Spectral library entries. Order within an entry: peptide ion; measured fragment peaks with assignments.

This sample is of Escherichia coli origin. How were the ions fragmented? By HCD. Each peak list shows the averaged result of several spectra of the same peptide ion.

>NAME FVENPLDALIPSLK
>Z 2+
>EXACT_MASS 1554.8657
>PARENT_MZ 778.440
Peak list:
(169.133 m/z, 237)
(175.119 m/z, 62)
(183.149 m/z, 180)
(185.128 m/z, 46) (AL internal)
(197.128 m/z, 113)
(199.071 m/z, 46)
(199.180 m/z, 87)
(201.123 m/z, 110) (SL internal)
(216.098 m/z, 52) (EN-CO internal)
(219.149 m/z, 654) (a2)
(226.082 m/z, 68) (EN-H2O internal)
(242.150 m/z, 55)
(244.092 m/z, 97) (EN internal)
(245.077 m/z, 44)
(247.144 m/z, 375) (b2)
(260.197 m/z, 65) (y2)
(272.139 m/z, 82)
(280.165 m/z, 43)
(288.118 m/z, 68)
(300.131 m/z, 169)
(326.171 m/z, 106) (PLD internal)
(339.202 m/z, 154)
(342.203 m/z, 51)
(347.229 m/z, 44) (y3)
(376.187 m/z, 128) (b3)
(397.209 m/z, 59) (PLDA internal)
(404.214 m/z, 61)
(426.274 m/z, 69) (y4-H2O)
(444.282 m/z, 999) (y4)
(445.210 m/z, 52)
(490.229 m/z, 74) (b4)
(523.326 m/z, 61)
(528.246 m/z, 44)
(533.829 m/z, 176) (y10++)
(557.366 m/z, 144) (y5)
(624.335 m/z, 51)
(665.338 m/z, 330)
(670.451 m/z, 85) (y6)
(713.064 m/z, 63)
(741.487 m/z, 146) (y7)
(753.378 m/z, 57)
(786.475 m/z, 58)
(802.431 m/z, 87)
(807.436 m/z, 66)
(842.949 m/z, 94)
(846.423 m/z, 49)
(846.924 m/z, 96)
(856.515 m/z, 216) (y8)
(866.461 m/z, 48)
(899.991 m/z, 74)
(903.464 m/z, 75)
(917.456 m/z, 140)
(963.519 m/z, 73)
(969.602 m/z, 87) (y9)
(977.563 m/z, 46)
(1030.541 m/z, 214)
(1066.650 m/z, 510) (y10)
(1069.087 m/z, 81)
(1146.621 m/z, 56)
(1180.693 m/z, 130) (y11)
(1232.622 m/z, 49)
(1309.737 m/z, 145) (y12)
(1329.672 m/z, 80)
(1501.772 m/z, 44)
Conf.: 0.99

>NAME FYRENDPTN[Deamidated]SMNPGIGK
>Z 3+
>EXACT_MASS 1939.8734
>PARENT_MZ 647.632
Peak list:
(136.076 m/z, 361) (immonium Y)
(143.117 m/z, 33)
(147.113 m/z, 175) (y1)
(155.081 m/z, 88) (PG internal)
(157.133 m/z, 43)
(169.097 m/z, 34)
(173.092 m/z, 117)
(173.128 m/z, 107)
(175.119 m/z, 158)
(181.097 m/z, 39) (PT-H2O internal)
(185.165 m/z, 64)
(186.124 m/z, 87) (y2-H2O)
(199.107 m/z, 64) (PT internal)
(200.139 m/z, 47)
(201.087 m/z, 131)
(201.123 m/z, 49)
(204.134 m/z, 294) (y2)
(213.159 m/z, 38)
(215.138 m/z, 65)
(226.117 m/z, 44)
(230.113 m/z, 56)
(246.180 m/z, 50)
(258.108 m/z, 70)
(268.165 m/z, 43) (PGI internal)
(283.144 m/z, 120) (a2)
(317.218 m/z, 54) (y3)
(325.187 m/z, 35) (PGIG internal)
(367.196 m/z, 68)
(374.240 m/z, 69) (y4)
(404.666 m/z, 41) (b6-NH3++)
(413.177 m/z, 113) (b6++)
(453.281 m/z, 51)
(467.240 m/z, 39) (b3)
(471.293 m/z, 596) (y5)
(489.227 m/z, 46)
(515.219 m/z, 70) (REND internal)
(532.287 m/z, 188)
(533.283 m/z, 50)
(558.771 m/z, 66) (y11++)
(585.338 m/z, 146) (y6)
(595.305 m/z, 39)
(630.307 m/z, 86)
(641.966 m/z, 101)
(678.282 m/z, 127)
(710.326 m/z, 128) (b5)
(715.308 m/z, 38)
(716.380 m/z, 146) (y7)
(726.806 m/z, 42)
(753.367 m/z, 70)
(803.409 m/z, 165) (y8)
(807.340 m/z, 109) (b6-H2O)
(808.329 m/z, 132) (b6-NH3)
(825.352 m/z, 999) (b6)
(843.423 m/z, 58)
(900.424 m/z, 31) (y9-H2O)
(901.407 m/z, 40) (y9-NH3)
(918.435 m/z, 433) (y9)
(922.406 m/z, 40) (b7)
(957.447 m/z, 34)
(1001.469 m/z, 47) (y10-H2O)
(1019.482 m/z, 155) (y10)
(1023.454 m/z, 56) (b8)
(1029.462 m/z, 58)
(1116.532 m/z, 39) (y11)
Conf.: 0.99

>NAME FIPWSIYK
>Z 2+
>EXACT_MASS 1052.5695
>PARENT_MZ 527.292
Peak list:
(74.060 m/z, 33)
(79.021 m/z, 76)
(84.045 m/z, 39)
(84.081 m/z, 168) (immonium K-NH3)
(86.097 m/z, 892) (immonium L/I)
(96.391 m/z, 80)
(96.397 m/z, 75)
(101.071 m/z, 53)
(102.055 m/z, 26)
(104.053 m/z, 27)
(110.071 m/z, 208)
(115.087 m/z, 19)
(116.070 m/z, 14)
(120.081 m/z, 999) (immonium F)
(125.071 m/z, 88)
(129.066 m/z, 14)
(129.102 m/z, 183) (y1-H2O)
(130.065 m/z, 45)
(130.086 m/z, 95) (y1-NH3)
(136.076 m/z, 196) (immonium Y)
(143.118 m/z, 20)
(147.113 m/z, 141) (y1)
(158.092 m/z, 26)
(159.092 m/z, 80) (immonium W)
(169.133 m/z, 23)
(171.113 m/z, 20)
(173.128 m/z, 36) (SI-CO internal)
(175.119 m/z, 66)
(185.128 m/z, 30)
(187.144 m/z, 40)
(195.088 m/z, 39)
(197.128 m/z, 16)
(199.180 m/z, 15)
(201.123 m/z, 65) (SI internal)
(224.103 m/z, 21)
(233.165 m/z, 451) (a2)
(235.119 m/z, 26)
(242.113 m/z, 20)
(249.123 m/z, 42)
(249.160 m/z, 39)
(251.150 m/z, 26)
(254.113 m/z, 24)
(256.108 m/z, 23) (WS-H2O internal)
(256.144 m/z, 108) (PW-CO internal)
(261.159 m/z, 32) (b2)
(274.118 m/z, 30) (WS internal)
(277.118 m/z, 26)
(284.139 m/z, 159) (PW internal)
(292.165 m/z, 26) (y2-H2O)
(310.176 m/z, 132) (y2)
(353.160 m/z, 128) (PWS-H2O internal)
(369.191 m/z, 31)
(371.171 m/z, 176) (PWS internal)
(397.216 m/z, 119) (y6++)
(423.259 m/z, 30) (y3)
(438.250 m/z, 23)
(456.260 m/z, 34)
(466.245 m/z, 69)
(510.292 m/z, 101) (y4)
(549.312 m/z, 16)
(619.326 m/z, 27)
(629.307 m/z, 17)
(696.372 m/z, 78) (y5)
(793.424 m/z, 110) (y6)
Conf.: 0.99

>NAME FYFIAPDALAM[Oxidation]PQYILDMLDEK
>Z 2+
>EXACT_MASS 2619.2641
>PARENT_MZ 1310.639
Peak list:
(226.119 m/z, 89) (PQ internal)
(233.165 m/z, 173) (FI-CO internal)
(261.160 m/z, 140) (FI internal)
(276.156 m/z, 105) (y2)
(283.143 m/z, 450) (a2)
(311.139 m/z, 999) (b2)
(332.197 m/z, 204) (FIA internal)
(337.155 m/z, 91)
(355.161 m/z, 91) (APDA internal)
(382.175 m/z, 292)
(391.184 m/z, 131) (y3)
(408.207 m/z, 191)
(413.185 m/z, 122)
(424.224 m/z, 135) (YFI internal)
(455.153 m/z, 185)
(458.207 m/z, 784) (b3)
(484.222 m/z, 125)
(495.261 m/z, 152) (YFIA internal)
(501.252 m/z, 95)
(502.261 m/z, 105) (PQYI internal)
(504.265 m/z, 92) (y4)
(508.214 m/z, 112)
(510.257 m/z, 100)
(526.230 m/z, 138)
(529.244 m/z, 195)
(543.294 m/z, 133) (a4)
(551.282 m/z, 144)
(554.221 m/z, 184)
(571.292 m/z, 161) (b4)
(597.304 m/z, 107)
(614.331 m/z, 115) (a5)
(635.308 m/z, 207) (y5)
(639.300 m/z, 131)
(642.327 m/z, 123) (b5)
(686.323 m/z, 108)
(706.375 m/z, 245)
(730.376 m/z, 140) (PQYILD internal)
(750.335 m/z, 190) (y6)
(863.419 m/z, 227) (y7)
(876.474 m/z, 158)
(877.461 m/z, 114)
(976.495 m/z, 131) (y8)
(990.479 m/z, 108)
(1080.561 m/z, 170)
(1089.524 m/z, 121)
(1139.562 m/z, 131) (y9)
(1209.607 m/z, 100)
(1312.681 m/z, 369)
(1332.634 m/z, 134)
(1343.661 m/z, 132)
(1344.658 m/z, 156)
(1364.679 m/z, 842) (y11)
(1372.652 m/z, 99)
(1447.704 m/z, 132) (y12-CH4SO)
(1488.689 m/z, 110)
(1511.707 m/z, 144) (y12)
(1518.752 m/z, 148) (y13-CH4SO)
(1582.752 m/z, 176) (y13)
(1703.825 m/z, 102)
(1752.810 m/z, 118)
(1914.958 m/z, 267) (y17-CH4SO)
(1978.951 m/z, 311) (y17)
(1980.933 m/z, 170)
(1986.962 m/z, 96)
Conf.: 0.99